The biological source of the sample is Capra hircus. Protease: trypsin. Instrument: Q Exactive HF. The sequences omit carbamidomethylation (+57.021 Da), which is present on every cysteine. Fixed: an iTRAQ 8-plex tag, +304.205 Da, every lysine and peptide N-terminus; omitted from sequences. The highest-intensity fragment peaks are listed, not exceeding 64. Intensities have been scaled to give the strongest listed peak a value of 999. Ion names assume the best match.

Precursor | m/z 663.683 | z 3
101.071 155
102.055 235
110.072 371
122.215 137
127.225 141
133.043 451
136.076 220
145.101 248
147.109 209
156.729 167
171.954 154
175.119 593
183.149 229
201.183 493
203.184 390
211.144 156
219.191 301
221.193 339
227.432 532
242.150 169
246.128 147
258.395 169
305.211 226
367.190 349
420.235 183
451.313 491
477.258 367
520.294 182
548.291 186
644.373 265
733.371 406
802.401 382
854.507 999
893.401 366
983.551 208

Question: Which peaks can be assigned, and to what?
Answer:
y1	175.119
y5	644.373
y7	854.507
y8	983.551
b1	420.235
b2	477.258
b3	548.291
b5	733.371
b6	893.401
a3	520.294
Imm-Q	101.071
Imm-E	102.055
Imm-C(cam)	133.043
cleaved tag	305.211

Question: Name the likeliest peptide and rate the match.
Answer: DGANACIEPLLQIDR (prob. 0.99)

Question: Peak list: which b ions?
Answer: b1, b2, b3, b5 and b6.

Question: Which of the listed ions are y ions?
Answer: y1, y5, y7 and y8.